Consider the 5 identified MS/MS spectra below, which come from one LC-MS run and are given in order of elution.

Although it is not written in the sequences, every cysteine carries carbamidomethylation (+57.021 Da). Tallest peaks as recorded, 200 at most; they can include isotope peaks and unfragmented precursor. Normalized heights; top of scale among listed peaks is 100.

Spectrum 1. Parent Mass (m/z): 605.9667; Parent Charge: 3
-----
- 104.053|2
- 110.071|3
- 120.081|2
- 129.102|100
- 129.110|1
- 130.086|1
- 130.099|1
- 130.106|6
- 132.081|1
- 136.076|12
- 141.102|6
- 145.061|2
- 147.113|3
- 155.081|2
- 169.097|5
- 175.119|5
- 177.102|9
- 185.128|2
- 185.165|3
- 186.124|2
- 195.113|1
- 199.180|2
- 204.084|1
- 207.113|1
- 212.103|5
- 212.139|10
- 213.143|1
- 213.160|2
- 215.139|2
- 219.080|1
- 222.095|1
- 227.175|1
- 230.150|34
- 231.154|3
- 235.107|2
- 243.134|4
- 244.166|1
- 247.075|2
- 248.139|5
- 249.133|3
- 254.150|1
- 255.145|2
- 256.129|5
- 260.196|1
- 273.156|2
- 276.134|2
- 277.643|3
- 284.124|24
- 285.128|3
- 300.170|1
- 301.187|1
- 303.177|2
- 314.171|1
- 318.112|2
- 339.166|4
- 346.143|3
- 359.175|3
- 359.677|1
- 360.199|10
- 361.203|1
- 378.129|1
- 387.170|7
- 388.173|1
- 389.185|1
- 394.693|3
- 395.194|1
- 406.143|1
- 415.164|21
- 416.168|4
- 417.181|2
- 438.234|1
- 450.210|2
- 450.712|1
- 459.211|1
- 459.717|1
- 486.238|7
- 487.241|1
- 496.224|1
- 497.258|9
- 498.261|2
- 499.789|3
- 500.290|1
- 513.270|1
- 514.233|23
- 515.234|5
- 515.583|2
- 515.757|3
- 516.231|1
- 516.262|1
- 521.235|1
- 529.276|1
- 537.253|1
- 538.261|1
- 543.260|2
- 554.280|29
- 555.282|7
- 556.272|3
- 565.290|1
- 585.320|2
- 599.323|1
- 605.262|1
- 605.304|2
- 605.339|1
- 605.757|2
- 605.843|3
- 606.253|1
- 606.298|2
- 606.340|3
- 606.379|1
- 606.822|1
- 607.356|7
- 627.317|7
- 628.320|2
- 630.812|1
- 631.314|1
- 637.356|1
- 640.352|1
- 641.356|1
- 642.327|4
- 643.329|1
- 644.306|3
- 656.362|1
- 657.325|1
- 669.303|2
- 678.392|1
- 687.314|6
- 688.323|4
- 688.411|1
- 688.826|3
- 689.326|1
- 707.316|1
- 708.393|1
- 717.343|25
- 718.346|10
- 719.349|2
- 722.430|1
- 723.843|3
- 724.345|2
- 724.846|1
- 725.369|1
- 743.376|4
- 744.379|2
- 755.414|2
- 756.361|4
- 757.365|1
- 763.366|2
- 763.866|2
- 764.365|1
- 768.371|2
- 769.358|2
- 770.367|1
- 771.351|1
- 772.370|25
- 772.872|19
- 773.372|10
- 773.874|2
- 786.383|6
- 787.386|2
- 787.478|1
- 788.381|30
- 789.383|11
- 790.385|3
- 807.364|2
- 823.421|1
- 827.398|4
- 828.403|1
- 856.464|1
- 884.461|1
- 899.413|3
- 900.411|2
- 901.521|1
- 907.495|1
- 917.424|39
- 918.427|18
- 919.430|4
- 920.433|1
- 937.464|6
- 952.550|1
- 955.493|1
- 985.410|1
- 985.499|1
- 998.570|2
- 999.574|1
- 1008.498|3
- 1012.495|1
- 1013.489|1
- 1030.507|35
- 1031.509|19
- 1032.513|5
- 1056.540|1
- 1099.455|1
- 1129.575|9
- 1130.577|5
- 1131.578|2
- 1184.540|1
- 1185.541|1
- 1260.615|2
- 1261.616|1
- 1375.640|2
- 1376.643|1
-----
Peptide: [+43.0058]-TKPADMVIEAYGHGQR [almost certain]
Formula: C77H122N24O25S; Calculated mass: 1814.8734 Da; Bond coverage: 15 of 15
Annotated peaks: 917.424 (y(8)) | 1030.507 (y(9)) | 788.381 (y(7)) | 554.280 (y(5)) | 717.343 (y(6)) | 772.370 (y(14)^2+) | 284.124 (PAD internal) | 514.233 (PADMV internal) | 415.164 (PADM internal) | 772.872 (y(14)^2+ iso1) | 1031.509 (y(9) iso1) | 918.427 (y(8) iso1) | 136.076 (imm. Y) | 789.383 (y(7) iso1) | 360.199 (y(3)) | 773.372 (y(14)^2+ iso2) | 718.346 (y(6) iso1) | 1129.575 (y(10)) | 497.258 (y(4)) | 555.282 (y(5) iso1) | 627.317 (PADMVI internal) | 786.383 (b(7)) | 141.102 (PA-CO internal) | 687.314 (b(6)) | 1032.513 (y(9) iso2) | 256.129 (b(2)-NH3) | 1130.577 (y(10) iso1) | 175.119 (y(1)) | 515.234 (PADMV internal iso1) | 169.097 (PA internal) | 919.430 (y(8) iso2) | 416.168 (PADM internal iso1) | 688.323 (b(6) iso1) | 243.134 (IE internal) | 249.133 (y(4)^2+) | 346.143 (DMV internal) | 110.071 (imm. H) | 394.693 (y(7)^2+) | 359.175 (y(6)^2+) | 556.272 (b(5)) | 515.757 (y(9)^2+) | 790.385 (y(7) iso2) | 277.643 (y(5)^2+) | 899.413 (y(8)-H2O) | 723.843 (y(13)^2+) | 185.165 (VI-CO internal) | 285.128 (PAD internal iso1) | 724.345 (y(13)^2+ iso1) | 787.386 (b(7) iso1) | 1260.615 (y(11)) | 318.112 (ADM internal) | 773.874 (y(14)^2+ iso3) | 104.053 (imm. M) | 628.320 (PADMVI internal iso1) | 247.075 (DM internal) | 768.371 (b(7)-H2O) | 719.349 (y(6) iso2) | 769.358 (b(7)-NH3) | 255.145 (b(2)-H2O) | 498.261 (y(4) iso1) | 213.160 (VI internal) | 215.139 (IE-CO internal) | 235.107 (AY internal) | 763.866 (y(14)-H2O^2+ iso1) | 303.177 (y(2)) | 417.181 (ADMV internal) | 900.411 (y(8)-H2O iso1) | 763.366 (y(14)-H2O^2+) | 1131.578 (y(10) iso2) | 669.303 (b(6)-H2O) | 450.210 (y(8)-H2O^2+) | 1375.640 (y(12)) | 273.156 (b(2)) | 145.061 (b(1)) | 1376.643 (y(12) iso1) | 565.290 (y(10)^2+) | 459.211 (y(8)^2+) | 361.203 (y(3) iso1) | 1261.616 (y(11) iso1) | 630.812 (y(11)^2+) | 207.113 (AY-CO internal) | 1013.489 (y(9)-NH3) | 314.171 (IEA internal) | 631.314 (y(11)^2+ iso1) | 689.326 (b(6) iso2) | 537.253 (y(5)-NH3) | 764.365 (y(14)-H2O^2+ iso2) | 395.194 (y(7)^2+ iso1) | 459.717 (y(8)^2+ iso1) | 770.367 (b(7)-NH3 iso1) | 771.351 (y(7)-NH3) | 1012.495 (y(9)-H2O) | 450.712 (y(8)-H2O^2+ iso1) | 516.262 (y(9)^2+ iso1) | 219.080 (DM-CO internal) | 920.433 (y(8) iso3) | 359.677 (y(6)^2+ iso1) | 724.846 (y(13)^2+ iso2)

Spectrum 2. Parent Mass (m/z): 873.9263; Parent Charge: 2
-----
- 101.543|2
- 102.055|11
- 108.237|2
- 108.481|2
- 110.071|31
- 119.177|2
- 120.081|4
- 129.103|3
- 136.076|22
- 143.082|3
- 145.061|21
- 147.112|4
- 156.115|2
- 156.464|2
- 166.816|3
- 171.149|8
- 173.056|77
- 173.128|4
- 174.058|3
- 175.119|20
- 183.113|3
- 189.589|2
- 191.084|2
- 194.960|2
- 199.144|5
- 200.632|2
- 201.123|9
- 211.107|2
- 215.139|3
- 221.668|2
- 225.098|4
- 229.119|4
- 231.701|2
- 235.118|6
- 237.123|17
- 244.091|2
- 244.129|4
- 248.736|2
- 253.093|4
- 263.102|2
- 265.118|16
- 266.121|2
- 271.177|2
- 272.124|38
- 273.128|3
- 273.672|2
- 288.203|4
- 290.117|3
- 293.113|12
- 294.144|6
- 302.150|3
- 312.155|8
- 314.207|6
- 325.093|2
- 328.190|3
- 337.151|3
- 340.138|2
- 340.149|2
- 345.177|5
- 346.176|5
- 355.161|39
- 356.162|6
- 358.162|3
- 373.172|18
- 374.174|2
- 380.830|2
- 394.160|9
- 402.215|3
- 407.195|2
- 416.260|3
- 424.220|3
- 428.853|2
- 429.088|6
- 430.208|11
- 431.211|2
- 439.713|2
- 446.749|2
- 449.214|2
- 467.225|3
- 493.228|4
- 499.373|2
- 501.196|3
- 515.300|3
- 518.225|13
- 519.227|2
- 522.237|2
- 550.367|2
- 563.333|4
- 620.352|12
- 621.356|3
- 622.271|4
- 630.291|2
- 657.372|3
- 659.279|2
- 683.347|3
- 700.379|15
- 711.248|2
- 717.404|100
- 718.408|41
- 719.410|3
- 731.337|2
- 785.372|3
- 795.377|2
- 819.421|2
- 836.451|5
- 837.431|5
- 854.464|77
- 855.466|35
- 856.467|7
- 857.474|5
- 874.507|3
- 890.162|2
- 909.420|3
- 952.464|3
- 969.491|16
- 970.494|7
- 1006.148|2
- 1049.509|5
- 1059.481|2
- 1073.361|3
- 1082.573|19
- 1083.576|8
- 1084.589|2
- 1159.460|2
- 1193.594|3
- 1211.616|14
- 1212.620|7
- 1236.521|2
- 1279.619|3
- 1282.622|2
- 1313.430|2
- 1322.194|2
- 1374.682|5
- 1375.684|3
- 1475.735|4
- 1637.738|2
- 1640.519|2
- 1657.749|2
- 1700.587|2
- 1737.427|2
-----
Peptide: [+43.0058]-EVTYELDHPGFQIR [almost certain]
Formula: C78H115N21O25; Calculated mass: 1745.8373 Da; Bond coverage: 13 of 13
Annotated peaks: 717.404 (y(6)) | 854.464 (y(7)) | 173.056 (b(1)) | 718.408 (y(6) iso1) | 355.161 (b(3)-H2O) | 272.124 (b(2)) | 855.466 (y(7) iso1) | 110.071 (imm. H) | 136.076 (imm. Y) | 145.061 (a(1)) | 175.119 (y(1)) | 1082.573 (y(9)) | 373.172 (b(3)) | 237.123 (TY-CO internal) | 265.118 (TY internal) | 969.491 (y(8)) | 700.379 (y(6)-NH3) | 1211.616 (y(10)) | 518.225 (b(4)-H2O) | 293.113 (YE internal) | 620.352 (y(5)) | 102.055 (imm. E) | 430.208 (PGFQ internal) | 201.123 (VT internal) | 394.160 (TYE internal) | 1083.576 (y(9) iso1) | 970.494 (y(8) iso1) | 1212.620 (y(10) iso1) | 856.467 (y(7) iso2) | 235.118 (HP internal) | 356.162 (b(3)-H2O iso1) | 1374.682 (y(11)) | 345.177 (a(3)) | 857.474 (y(7) iso3) | 837.431 (y(7)-NH3) | 244.129 (a(2)) | 225.098 (DH-CO internal) | 253.093 (DH internal) | 173.128 (VT-CO internal) | 120.081 (imm. F) | 229.119 (LD internal) | 563.333 (y(4)) | 1475.735 (y(12)) | 288.203 (y(2)) | 493.228 (VTYE internal) | 273.128 (b(2) iso1) | 302.150 (PGF internal) | 416.260 (y(3)) | 952.464 (y(8)-NH3) | 621.356 (y(5) iso1) | 174.058 (b(1) iso1) | 1375.684 (y(11) iso1) | 358.162 (ELD internal) | 183.113 (VT-H2O internal) | 719.410 (y(6) iso2) | 271.177 (y(2)-NH3) | 519.227 (b(4)-H2O iso1) | 374.174 (b(3) iso1) | 431.211 (PGFQ internal iso1) | 266.121 (TY internal iso1) | 340.149 (ELD-H2O internal)

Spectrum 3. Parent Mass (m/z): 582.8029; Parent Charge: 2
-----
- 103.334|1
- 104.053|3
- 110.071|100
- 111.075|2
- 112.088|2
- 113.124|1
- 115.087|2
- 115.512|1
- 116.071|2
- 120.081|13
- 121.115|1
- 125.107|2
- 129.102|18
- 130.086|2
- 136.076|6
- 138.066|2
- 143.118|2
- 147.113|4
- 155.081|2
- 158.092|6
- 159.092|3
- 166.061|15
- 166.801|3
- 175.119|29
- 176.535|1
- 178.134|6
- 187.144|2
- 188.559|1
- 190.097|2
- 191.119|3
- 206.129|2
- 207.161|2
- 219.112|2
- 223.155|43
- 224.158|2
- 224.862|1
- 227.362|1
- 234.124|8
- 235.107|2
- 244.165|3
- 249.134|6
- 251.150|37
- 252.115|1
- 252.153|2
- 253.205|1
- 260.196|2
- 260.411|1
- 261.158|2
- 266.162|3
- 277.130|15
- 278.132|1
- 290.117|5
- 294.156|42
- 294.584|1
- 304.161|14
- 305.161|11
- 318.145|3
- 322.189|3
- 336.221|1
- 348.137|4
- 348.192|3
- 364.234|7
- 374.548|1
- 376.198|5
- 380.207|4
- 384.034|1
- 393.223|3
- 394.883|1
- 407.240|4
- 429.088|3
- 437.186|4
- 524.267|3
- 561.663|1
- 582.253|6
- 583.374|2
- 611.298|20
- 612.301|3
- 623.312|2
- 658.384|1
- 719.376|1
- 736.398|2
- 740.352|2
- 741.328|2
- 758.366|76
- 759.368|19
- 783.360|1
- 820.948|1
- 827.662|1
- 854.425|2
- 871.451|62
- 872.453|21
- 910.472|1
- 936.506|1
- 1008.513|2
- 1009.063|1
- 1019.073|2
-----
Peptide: [+43.0058]-IHLFSMAFR [almost certain]
Formula: C54H81N15O12S; Calculated mass: 1163.5910 Da; Bond coverage: 8 of 8
Annotated peaks: 110.071 (imm. H) | 758.366 (y(6)) | 871.451 (y(7)) | 223.155 (HL-CO internal) | 294.156 (b(2)) | 251.150 (HL internal) | 175.119 (y(1)) | 872.453 (y(7) iso1) | 611.298 (y(5)) | 759.368 (y(6) iso1) | 129.102 (a(1)) | 120.081 (imm. F) | 305.161 (y(2)-NH3) | 158.092 (y(1)-NH3) | 290.117 (SMA internal) | 376.198 (y(3)-NH3) | 407.240 (b(3)) | 437.186 (FSMA internal) | 612.301 (y(5) iso1) | 348.192 (LFS internal) | 104.053 (imm. M) | 322.189 (y(2)) | 191.119 (AF-CO internal) | 266.162 (a(2)) | 524.267 (y(4)) | 393.223 (y(3)) | 252.153 (HL internal iso1) | 854.425 (y(7)-NH3) | 224.158 (HL-CO internal iso1) | 112.088 (imm. R-NH3) | 235.107 (FS internal) | 1008.513 (y(8)) | 219.112 (AF internal) | 261.158 (LF internal) | 740.352 (y(6)-H2O) | 111.075 (imm. H iso1)

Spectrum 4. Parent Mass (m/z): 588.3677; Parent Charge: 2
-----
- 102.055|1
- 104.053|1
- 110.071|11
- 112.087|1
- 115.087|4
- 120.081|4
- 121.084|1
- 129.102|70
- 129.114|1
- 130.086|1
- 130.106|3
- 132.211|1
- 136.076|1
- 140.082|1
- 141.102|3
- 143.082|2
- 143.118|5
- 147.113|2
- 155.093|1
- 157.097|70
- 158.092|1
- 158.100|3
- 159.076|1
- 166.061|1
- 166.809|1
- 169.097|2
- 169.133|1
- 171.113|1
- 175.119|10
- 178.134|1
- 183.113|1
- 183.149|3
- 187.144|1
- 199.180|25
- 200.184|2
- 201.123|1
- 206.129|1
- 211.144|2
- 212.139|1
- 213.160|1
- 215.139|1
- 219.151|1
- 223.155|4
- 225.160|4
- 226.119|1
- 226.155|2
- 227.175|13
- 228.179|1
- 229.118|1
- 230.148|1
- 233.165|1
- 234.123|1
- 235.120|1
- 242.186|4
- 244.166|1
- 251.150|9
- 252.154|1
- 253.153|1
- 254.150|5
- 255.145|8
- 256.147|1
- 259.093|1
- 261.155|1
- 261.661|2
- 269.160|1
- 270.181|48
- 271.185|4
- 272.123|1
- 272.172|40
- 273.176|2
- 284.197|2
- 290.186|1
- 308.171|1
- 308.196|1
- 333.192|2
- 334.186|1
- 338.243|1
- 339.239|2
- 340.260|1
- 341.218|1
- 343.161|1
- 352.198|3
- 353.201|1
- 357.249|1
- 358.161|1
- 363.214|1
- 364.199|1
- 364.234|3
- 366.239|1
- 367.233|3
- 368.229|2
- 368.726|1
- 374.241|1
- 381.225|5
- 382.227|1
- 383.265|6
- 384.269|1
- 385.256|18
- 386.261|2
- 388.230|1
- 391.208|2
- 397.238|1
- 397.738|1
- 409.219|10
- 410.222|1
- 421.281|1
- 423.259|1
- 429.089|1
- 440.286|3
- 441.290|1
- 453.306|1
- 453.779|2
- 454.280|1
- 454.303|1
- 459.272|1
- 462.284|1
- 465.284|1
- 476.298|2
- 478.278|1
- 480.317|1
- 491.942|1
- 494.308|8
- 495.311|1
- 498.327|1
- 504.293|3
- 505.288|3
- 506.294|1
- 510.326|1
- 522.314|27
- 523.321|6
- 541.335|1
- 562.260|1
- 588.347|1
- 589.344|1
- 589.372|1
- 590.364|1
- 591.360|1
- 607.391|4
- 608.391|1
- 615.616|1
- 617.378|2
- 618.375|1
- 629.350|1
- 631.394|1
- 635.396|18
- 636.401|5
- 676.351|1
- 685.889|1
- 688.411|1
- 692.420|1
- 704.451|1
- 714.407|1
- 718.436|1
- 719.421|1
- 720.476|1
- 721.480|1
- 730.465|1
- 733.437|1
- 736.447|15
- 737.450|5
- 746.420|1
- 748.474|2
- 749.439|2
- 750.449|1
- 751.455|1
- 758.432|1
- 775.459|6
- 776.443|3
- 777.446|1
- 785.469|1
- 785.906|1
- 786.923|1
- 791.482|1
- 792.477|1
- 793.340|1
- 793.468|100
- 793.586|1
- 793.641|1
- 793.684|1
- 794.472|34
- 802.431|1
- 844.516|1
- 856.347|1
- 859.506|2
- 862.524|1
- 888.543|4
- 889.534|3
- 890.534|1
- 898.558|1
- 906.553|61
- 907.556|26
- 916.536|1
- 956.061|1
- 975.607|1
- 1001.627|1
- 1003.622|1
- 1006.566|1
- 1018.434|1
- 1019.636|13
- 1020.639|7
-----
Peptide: [+43.0058]-LLLGTLHLPR [almost certain]
Formula: C54H94N16O13; Calculated mass: 1174.7186 Da; Bond coverage: 9 of 9
Annotated peaks: 793.468 (y(7)) | 157.097 (b(1)) | 129.102 (a(1)) | 906.553 (y(8)) | 270.181 (b(2)) | 272.172 (y(2)) | 522.314 (y(4)) | 907.556 (y(8) iso1) | 199.180 (LL-CO internal) | 635.396 (y(5)) | 385.256 (y(3)) | 736.447 (y(6)) | 227.175 (LL internal) | 1019.636 (y(9)) | 110.071 (imm. H) | 409.219 (GTLH internal) | 175.119 (y(1)) | 251.150 (LH internal) | 255.145 (y(2)-NH3) | 1020.639 (y(9) iso1) | 775.459 (y(7)-H2O) | 383.265 (b(3)) | 523.321 (y(4) iso1) | 737.450 (y(6) iso1) | 636.401 (y(5) iso1) | 143.118 (LG-CO internal) | 888.543 (y(8)-H2O) | 223.155 (LH-CO internal) | 242.186 (a(2)) | 271.185 (b(2) iso1) | 776.443 (y(7)-NH3) | 158.100 (b(1) iso1) | 364.234 (LHL internal) | 505.288 (y(4)-NH3) | 440.286 (b(4)) | 130.106 (a(1) iso1) | 352.198 (TLH internal) | 183.149 (LP-CO internal) | 368.229 (y(3)-NH3) | 273.176 (y(2) iso1) | 284.197 (LLG internal) | 211.144 (LP internal) | 453.779 (y(8)^2+) | 386.261 (y(3) iso1) | 200.184 (LL-CO internal iso1) | 187.144 (TL-CO internal) | 465.284 (TLHL internal) | 397.238 (y(7)^2+) | 171.113 (LG internal) | 228.179 (LL internal iso1) | 541.335 (b(5)) | 112.087 (imm. R-NH3) | 718.436 (y(6)-H2O) | 777.446 (y(7)-NH3 iso1) | 159.076 (GT internal) | 410.222 (GTLH internal iso1) | 719.421 (y(6)-NH3) | 506.294 (y(4)-NH3 iso1) | 384.269 (b(3) iso1) | 158.092 (y(1)-NH3) | 791.482 (b(7)) | 252.154 (LH internal iso1) | 510.326 (y(9)^2+) | 388.230 (y(7)-H2O^2+) | 129.114 (imm. R) | 368.726 (y(6)^2+) | 397.738 (y(7)^2+ iso1) | 441.290 (b(4) iso1) | 334.186 (TLH-H2O internal) | 353.201 (TLH internal iso1) | 215.139 (TL internal) | 454.280 (y(8)^2+ iso1) | 256.147 (y(2)-NH3 iso1)

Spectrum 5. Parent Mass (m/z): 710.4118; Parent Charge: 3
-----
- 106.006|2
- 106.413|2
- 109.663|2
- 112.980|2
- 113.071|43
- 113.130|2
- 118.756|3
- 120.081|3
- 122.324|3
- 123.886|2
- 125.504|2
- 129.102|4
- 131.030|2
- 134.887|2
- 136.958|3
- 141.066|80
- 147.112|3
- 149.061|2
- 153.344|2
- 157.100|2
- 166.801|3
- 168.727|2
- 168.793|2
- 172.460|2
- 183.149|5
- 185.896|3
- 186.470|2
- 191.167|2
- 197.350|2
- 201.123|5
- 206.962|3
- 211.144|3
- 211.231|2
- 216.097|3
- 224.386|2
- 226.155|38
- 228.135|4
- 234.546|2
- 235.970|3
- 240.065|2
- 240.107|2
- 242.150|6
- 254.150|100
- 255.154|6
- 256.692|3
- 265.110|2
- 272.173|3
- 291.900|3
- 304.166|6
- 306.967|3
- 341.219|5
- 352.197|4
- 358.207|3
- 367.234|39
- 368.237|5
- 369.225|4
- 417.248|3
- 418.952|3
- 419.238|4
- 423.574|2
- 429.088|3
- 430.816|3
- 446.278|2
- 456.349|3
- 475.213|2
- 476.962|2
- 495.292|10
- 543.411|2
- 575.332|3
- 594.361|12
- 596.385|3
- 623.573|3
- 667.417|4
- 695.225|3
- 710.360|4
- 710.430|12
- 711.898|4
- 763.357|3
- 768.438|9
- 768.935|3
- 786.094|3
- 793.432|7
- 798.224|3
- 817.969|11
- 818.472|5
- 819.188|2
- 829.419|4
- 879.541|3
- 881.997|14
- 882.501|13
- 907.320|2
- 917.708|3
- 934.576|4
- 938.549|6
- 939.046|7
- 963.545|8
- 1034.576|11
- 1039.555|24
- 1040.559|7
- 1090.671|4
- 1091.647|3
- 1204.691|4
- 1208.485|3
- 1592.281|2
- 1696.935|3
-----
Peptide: [+43.0058]-PILQVINIRPITTGNSPPR [almost certain]
Formula: C94H161N29O27; Calculated mass: 2128.2117 Da; Bond coverage: 10 of 18
Annotated peaks: 254.150 (b(2)) | 141.066 (b(1)) | 113.071 (a(1)) | 367.234 (b(3)) | 226.155 (a(2)) | 1039.555 (y(10)) | 881.997 (y(16)^2+) | 882.501 (y(16)^2+ iso1) | 594.361 (b(5)) | 817.969 (y(15)^2+) | 495.292 (b(4)) | 768.438 (y(14)^2+) | 1040.559 (y(10) iso1) | 939.046 (y(17)^2+ iso1) | 938.549 (y(17)^2+) | 255.154 (b(2) iso1) | 242.150 (LQ internal) | 183.149 (PI-CO internal) | 818.472 (y(15)^2+ iso1) | 368.237 (b(3) iso1) | 341.219 (LQV internal) | 352.197 (y(3)-NH3) | 369.225 (y(3)) | 829.419 (y(8)) | 934.576 (b(8)) | 1090.671 (b(9)) | 228.135 (QV internal) | 272.173 (y(2)) | 768.935 (y(14)^2+ iso1) | 211.144 (PI internal)

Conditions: Sample: Homo sapiens. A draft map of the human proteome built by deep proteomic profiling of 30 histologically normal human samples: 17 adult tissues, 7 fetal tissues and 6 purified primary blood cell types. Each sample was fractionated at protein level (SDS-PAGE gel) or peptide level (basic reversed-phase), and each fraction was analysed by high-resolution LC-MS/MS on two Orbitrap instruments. Recorded for this sample: clinical group: histologically normal; time: adult; material: CD4+ T cells; extract: basic reversed-phase peptide fractionation; method: basic reversed-phase fractionation, LTQ Orbitrap Velos; fraction: 04. The protease here was trypsin. Fragmented by HCD.